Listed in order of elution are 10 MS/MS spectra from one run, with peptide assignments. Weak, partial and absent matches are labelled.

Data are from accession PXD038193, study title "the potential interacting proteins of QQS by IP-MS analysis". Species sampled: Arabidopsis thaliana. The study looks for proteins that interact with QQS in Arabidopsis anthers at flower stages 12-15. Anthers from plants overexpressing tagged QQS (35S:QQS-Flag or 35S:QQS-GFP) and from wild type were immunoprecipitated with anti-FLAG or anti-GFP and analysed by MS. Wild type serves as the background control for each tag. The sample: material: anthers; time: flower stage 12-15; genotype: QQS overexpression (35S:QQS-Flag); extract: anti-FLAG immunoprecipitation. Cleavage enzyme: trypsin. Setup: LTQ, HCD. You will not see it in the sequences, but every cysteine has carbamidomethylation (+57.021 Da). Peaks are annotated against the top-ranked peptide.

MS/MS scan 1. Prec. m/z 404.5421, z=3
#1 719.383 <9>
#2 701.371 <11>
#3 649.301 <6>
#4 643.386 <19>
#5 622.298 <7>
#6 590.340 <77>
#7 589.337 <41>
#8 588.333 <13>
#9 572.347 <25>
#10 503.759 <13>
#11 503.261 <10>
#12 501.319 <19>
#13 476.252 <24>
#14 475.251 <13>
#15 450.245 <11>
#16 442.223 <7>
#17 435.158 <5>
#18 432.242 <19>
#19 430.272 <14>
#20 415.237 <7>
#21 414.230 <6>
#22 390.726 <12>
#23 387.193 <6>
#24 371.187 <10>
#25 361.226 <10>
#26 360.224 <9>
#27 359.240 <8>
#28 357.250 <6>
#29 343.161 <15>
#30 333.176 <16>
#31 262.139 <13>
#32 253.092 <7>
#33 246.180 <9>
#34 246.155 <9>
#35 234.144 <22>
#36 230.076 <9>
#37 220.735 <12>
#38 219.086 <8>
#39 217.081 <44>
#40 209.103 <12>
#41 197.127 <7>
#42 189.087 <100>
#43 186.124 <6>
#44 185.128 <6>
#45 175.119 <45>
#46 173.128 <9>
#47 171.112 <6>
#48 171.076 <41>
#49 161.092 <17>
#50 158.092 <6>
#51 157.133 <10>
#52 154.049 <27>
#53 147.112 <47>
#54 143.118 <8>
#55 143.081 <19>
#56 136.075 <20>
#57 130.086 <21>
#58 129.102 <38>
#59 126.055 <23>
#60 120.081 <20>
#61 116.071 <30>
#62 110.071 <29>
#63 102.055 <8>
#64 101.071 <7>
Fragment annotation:
y1: 175.12
y2: 246.16
y3: 359.24
y4: 430.27
y5: 501.32
y6: 572.35
y7: 643.39
y8^2+: 390.73
b2: 189.09
y1-NH3: 158.09
y10-H2O^2+: 503.26
y10-NH3^2+: 503.76
b2-H2O: 171.08
a2: 161.09
immonium Q: 101.07
immonium H: 110.07
ID: STQDHAAAAIAR [0.99]
Modified residues: none
Explained intensity: 33%

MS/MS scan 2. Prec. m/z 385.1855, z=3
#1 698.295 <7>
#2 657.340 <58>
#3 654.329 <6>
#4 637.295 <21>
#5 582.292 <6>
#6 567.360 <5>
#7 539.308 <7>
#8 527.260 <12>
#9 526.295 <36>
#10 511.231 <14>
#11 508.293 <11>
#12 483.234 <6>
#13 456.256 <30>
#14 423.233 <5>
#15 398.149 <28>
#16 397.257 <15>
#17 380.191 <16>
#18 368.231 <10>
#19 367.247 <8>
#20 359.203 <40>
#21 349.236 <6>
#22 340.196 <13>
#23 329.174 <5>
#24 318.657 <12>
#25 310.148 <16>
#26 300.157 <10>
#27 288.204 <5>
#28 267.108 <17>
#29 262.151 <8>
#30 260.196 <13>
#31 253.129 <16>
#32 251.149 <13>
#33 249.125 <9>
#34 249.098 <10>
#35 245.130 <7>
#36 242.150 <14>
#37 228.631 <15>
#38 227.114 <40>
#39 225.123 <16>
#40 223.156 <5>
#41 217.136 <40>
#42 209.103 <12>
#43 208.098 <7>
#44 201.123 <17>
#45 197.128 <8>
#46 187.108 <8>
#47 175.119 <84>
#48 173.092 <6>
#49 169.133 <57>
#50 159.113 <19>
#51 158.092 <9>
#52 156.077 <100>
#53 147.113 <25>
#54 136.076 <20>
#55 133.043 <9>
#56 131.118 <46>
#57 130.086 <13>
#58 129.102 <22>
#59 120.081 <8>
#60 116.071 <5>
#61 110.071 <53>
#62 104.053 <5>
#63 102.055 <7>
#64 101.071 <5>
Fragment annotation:
y1: 175.12
y2: 262.15
y3: 359.20
y4: 456.26
y4^2+: 228.63
b2: 173.09
b3: 310.15
b4: 423.23
b6: 698.30
y1-NH3: 158.09
immonium H: 110.07
immonium C(cam): 133.04
ID: TAHLCDPPSR [0.99]
Modified residues: only the fixed ones
Explained intensity: 24%

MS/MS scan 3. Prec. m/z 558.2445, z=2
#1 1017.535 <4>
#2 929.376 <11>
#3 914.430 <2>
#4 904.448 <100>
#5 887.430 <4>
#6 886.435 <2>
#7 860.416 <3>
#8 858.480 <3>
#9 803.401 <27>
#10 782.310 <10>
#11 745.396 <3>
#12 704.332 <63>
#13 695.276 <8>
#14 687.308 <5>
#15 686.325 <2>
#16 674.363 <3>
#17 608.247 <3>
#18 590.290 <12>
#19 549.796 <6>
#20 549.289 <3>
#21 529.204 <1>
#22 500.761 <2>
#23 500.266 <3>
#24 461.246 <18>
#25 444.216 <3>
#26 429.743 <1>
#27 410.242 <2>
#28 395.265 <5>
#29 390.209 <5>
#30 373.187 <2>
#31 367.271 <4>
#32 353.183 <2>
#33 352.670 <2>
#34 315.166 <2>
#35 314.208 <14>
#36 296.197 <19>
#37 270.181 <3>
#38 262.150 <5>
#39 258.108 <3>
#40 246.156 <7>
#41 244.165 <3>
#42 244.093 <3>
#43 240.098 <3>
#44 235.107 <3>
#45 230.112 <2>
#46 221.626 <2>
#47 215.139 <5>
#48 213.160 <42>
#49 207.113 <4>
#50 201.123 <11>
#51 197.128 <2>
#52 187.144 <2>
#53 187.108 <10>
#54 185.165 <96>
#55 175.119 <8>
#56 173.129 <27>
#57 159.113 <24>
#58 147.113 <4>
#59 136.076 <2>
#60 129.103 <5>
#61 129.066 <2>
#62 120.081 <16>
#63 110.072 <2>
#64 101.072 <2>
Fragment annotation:
y1: 175.12
y2: 246.16
y5: 608.25
y6: 695.28
y7: 782.31
y8: 929.38
b2: 187.11
a2: 159.11
immonium F: 120.08
ID: SVFSSCSDAR [0.80]; or another sequence or form [0.20]

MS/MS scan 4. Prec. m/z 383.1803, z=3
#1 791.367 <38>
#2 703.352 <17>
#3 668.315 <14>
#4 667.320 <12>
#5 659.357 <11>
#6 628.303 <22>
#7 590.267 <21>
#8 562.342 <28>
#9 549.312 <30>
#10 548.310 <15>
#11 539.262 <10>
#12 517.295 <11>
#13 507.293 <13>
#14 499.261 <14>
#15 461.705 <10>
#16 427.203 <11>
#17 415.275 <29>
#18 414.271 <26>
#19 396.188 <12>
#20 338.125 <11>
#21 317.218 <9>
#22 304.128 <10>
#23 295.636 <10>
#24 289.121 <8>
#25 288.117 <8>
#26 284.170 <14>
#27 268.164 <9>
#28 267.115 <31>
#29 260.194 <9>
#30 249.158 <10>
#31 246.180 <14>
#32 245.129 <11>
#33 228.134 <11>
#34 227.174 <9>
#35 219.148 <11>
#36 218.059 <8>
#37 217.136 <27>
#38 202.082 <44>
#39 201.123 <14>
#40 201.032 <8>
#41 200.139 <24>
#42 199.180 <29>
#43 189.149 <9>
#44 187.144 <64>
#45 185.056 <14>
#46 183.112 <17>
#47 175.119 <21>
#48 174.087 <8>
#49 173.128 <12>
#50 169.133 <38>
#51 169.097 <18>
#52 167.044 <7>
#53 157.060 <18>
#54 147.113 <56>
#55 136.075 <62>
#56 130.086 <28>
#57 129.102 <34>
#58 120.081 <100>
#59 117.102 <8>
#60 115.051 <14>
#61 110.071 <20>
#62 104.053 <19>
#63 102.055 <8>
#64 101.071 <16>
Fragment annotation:
y1: 175.12
y3: 427.20
y4: 590.27
y4^2+: 295.64
y5: 703.35
b2: 218.06
immonium H: 110.07
immonium Y: 136.08
ID: GCNLLYHDR [0.75]; or another sequence or form [0.25]

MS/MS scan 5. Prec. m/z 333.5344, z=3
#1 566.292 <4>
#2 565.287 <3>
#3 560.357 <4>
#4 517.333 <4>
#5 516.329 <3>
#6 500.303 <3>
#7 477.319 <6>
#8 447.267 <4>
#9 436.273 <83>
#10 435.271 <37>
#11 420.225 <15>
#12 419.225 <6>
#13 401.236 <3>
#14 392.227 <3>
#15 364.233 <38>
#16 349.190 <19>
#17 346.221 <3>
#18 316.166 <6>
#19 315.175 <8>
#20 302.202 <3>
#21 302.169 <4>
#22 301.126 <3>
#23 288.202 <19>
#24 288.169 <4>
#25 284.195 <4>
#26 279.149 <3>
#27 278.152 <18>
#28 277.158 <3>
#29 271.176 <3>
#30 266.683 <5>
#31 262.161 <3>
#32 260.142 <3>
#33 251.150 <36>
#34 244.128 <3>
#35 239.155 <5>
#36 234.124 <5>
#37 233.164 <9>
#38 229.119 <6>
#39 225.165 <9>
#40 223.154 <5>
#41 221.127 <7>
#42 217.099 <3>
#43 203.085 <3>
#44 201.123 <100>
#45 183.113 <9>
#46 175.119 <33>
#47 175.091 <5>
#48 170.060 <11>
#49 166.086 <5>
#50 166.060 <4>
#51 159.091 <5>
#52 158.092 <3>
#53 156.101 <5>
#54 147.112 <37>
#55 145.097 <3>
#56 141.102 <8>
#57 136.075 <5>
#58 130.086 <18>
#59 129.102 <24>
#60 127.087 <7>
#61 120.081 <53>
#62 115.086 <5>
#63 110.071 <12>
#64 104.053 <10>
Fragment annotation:
y1: 147.11
y2: 278.15
y3: 349.19
y4: 420.23
b2: 251.15
b3: 364.23
b4: 477.32
y1-H2O: 129.10
y1-NH3: 130.09
y2-H2O: 260.14
b3-H2O: 346.22
b5-H2O: 560.36
a2: 223.15
int TAA: 244.13
immonium M: 104.05
immonium H: 110.07
ID: LHLLTAAMK picked at isotope +1 [0.99]
Modified residues: none
Explained intensity: 32%

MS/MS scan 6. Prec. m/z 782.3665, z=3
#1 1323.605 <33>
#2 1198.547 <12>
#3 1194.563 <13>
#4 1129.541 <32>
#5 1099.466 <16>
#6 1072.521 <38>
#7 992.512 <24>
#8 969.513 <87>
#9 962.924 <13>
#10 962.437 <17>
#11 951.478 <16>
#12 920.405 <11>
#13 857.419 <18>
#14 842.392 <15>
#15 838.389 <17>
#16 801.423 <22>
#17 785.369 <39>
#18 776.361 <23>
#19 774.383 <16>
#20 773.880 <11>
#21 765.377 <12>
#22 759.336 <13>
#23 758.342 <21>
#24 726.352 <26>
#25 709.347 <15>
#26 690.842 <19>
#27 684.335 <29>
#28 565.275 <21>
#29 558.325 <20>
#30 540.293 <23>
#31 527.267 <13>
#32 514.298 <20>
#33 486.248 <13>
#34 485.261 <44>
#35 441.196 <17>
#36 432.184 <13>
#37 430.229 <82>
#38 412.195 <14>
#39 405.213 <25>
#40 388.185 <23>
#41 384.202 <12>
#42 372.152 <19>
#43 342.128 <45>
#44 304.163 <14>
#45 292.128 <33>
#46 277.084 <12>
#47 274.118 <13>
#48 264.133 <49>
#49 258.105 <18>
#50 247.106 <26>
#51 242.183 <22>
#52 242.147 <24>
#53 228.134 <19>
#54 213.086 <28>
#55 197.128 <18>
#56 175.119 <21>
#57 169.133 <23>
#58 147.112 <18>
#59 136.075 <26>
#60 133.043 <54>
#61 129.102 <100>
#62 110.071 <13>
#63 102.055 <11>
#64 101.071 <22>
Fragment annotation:
y1: 147.11
y4: 430.23
y5: 558.33
y7: 801.42
y9: 969.51
y9^2+: 485.26
y10: 1129.54
y10^2+: 565.28
y14^2+: 785.37
y15^2+: 842.39
b2: 292.13
b3: 405.21
b6: 776.36
y1-H2O: 129.10
y17-NH3^2+: 962.44
b2-H2O: 274.12
b3-NH3: 388.19
b6-H2O: 758.34
b6-NH3: 759.34
b9-H2O: 1099.47
a1: 101.07
a2: 264.13
int PD: 213.09
int IQ: 242.15
int QE: 258.11
int PDE: 342.13
int QEN: 372.15
int PAGW: 412.20
int PDEV: 441.20
int PAGWK: 540.29
immonium E: 102.06
immonium C(cam): 133.04
immonium Y: 136.08
ID: QYIQENPDEVCPAGWKPGEK [0.99]
Modified residues: only the fixed ones
Explained intensity: 64%

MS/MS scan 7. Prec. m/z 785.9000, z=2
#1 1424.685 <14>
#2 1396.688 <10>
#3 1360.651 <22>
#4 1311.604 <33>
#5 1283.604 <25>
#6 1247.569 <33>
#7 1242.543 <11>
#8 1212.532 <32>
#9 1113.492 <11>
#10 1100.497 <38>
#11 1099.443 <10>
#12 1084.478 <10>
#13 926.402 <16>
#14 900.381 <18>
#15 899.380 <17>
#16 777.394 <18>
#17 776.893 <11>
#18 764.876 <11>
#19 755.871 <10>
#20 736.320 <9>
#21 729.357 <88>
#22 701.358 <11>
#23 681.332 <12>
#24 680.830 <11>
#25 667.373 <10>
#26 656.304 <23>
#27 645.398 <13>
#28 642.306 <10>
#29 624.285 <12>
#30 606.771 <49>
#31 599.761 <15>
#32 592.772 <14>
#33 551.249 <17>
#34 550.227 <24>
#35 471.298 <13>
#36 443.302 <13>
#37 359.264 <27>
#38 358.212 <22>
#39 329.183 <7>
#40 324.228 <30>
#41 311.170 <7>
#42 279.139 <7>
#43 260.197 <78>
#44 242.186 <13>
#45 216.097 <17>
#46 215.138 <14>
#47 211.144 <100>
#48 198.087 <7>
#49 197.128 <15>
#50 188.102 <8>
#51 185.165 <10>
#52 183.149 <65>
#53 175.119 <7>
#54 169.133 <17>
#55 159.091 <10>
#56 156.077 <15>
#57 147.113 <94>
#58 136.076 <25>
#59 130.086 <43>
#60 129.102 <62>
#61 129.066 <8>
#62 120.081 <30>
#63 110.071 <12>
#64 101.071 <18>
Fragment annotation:
y1: 147.11
y2: 260.20
y3: 359.26
y6: 645.40
y10: 1100.50
y11: 1247.57
y11^2+: 624.29
y12: 1360.65
y12^2+: 680.83
y13^2+: 729.36
b2: 211.14
b3: 324.23
b4: 471.30
b8: 926.40
b10: 1084.48
b11: 1212.53
b12: 1311.60
b13: 1424.69
y1-H2O: 129.10
y1-NH3: 130.09
y2-H2O: 242.19
a2: 183.15
a4: 443.30
a12: 1283.60
a13: 1396.69
prec-H2O^2+: 776.89
int PLF: 358.21
immonium Q: 101.07
immonium F: 120.08
y12^2+ iso1: 681.33
prec-H2O^2+ iso1: 777.39
ID: LPLFGCTDSAQVLK and a sodium ion in place of a proton (+21.982 Da), position not fixed by the fragments [0.90]

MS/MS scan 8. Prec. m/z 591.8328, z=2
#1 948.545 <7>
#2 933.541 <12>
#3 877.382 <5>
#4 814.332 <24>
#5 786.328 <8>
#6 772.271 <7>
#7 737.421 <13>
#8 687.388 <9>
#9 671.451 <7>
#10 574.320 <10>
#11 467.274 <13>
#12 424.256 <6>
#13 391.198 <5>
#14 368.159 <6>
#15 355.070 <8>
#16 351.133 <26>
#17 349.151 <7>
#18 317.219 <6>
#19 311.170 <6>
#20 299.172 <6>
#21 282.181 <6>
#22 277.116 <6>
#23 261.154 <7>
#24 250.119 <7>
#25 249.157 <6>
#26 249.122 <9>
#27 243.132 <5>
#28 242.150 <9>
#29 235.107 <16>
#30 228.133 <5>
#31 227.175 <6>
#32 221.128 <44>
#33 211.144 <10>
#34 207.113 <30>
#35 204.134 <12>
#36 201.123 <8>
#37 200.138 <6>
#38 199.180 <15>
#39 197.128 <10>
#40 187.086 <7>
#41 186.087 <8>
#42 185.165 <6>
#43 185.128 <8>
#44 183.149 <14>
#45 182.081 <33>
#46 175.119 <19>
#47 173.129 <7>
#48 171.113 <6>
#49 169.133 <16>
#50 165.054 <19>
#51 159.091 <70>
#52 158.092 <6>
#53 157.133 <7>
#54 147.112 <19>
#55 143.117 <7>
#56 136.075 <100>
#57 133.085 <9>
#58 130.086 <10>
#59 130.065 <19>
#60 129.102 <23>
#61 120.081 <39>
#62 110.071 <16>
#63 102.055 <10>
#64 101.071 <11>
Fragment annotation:
y1: 147.11
y6: 737.42
y8: 933.54
y8^2+: 467.27
b2: 249.12
y1-H2O: 129.10
y1-NH3: 130.09
a2: 221.13
int PVN: 311.17
int PVNI: 424.26
immonium F: 120.08
immonium Y: 136.08
ID: TFPVNILYSK picked at isotope +1 [0.30]; or another sequence or form [0.70]

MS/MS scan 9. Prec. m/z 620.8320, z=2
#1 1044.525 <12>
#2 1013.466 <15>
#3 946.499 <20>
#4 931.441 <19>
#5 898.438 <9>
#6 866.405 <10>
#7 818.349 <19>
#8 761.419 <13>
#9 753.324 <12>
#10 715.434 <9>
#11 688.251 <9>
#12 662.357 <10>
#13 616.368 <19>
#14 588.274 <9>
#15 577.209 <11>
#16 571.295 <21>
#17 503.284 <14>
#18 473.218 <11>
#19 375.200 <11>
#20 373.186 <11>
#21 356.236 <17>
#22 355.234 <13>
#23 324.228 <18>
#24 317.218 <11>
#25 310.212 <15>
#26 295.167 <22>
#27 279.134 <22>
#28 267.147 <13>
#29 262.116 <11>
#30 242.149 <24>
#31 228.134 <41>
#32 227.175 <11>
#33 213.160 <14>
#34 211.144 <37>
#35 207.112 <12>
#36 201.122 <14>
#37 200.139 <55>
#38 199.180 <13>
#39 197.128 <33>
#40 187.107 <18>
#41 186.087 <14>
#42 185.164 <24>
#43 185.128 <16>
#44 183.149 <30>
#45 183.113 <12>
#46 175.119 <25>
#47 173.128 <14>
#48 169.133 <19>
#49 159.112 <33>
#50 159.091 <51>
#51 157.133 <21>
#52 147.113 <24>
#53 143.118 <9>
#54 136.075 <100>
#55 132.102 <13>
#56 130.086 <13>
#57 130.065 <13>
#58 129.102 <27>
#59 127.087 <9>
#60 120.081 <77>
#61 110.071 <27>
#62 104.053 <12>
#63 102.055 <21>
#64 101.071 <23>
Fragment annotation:
y5: 577.21
y7: 818.35
y8: 931.44
y9: 1044.53
y10^2+: 571.30
b2: 197.13
b3: 310.21
y6-NH3: 688.25
a2: 169.13
int PLL: 324.23
int LLQ: 355.23
immonium Q: 101.07
immonium H: 110.07
immonium F: 120.08
ID: VPLLLQCGHGF [0.75]; or another sequence or form [0.25]

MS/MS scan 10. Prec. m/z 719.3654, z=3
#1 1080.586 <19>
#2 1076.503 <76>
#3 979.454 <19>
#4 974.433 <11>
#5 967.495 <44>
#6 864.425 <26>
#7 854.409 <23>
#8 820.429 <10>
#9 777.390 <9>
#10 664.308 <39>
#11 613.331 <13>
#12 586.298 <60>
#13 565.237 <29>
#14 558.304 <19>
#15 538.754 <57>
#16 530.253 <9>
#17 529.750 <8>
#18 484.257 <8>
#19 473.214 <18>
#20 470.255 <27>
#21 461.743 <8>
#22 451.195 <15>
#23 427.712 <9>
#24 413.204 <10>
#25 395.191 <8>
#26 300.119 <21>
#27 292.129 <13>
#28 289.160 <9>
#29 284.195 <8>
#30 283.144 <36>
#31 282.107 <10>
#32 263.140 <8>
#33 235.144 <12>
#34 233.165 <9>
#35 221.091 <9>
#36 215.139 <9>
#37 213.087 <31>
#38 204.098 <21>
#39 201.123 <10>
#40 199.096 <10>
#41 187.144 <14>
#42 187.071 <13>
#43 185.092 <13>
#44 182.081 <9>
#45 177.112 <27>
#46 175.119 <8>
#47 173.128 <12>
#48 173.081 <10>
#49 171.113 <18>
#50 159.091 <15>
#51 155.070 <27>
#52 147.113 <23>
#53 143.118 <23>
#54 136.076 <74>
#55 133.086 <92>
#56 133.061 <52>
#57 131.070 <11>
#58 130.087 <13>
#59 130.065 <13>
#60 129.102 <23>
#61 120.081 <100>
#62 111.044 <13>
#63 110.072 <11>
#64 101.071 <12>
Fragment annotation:
y1: 147.11
y4: 451.20
y5: 565.24
y6: 664.31
y7: 777.39
y8: 864.43
y9: 979.45
y10: 1076.50
y10^2+: 538.75
b4: 473.21
b5: 586.30
b8: 854.41
b8^2+: 427.71
b9: 967.50
b9^2+: 484.26
b10: 1080.59
y1-H2O: 129.10
y1-NH3: 130.09
y10-H2O^2+: 529.75
a5: 558.30
int GL-CO: 143.12
int GL: 171.11
int SI-CO: 173.13
int PD-CO: 185.09
int SI: 201.12
int PD: 213.09
int PDS-H2O: 282.11
int GLL: 284.20
int PDS: 300.12
int LPDS: 413.20
immonium H: 110.07
immonium F: 120.08
y10-H2O^2+ iso1: 530.25
ID: FSTHIPNGLLPDSIVNSGCK [0.99]
Modified residues: only the fixed ones
Explained intensity: 57%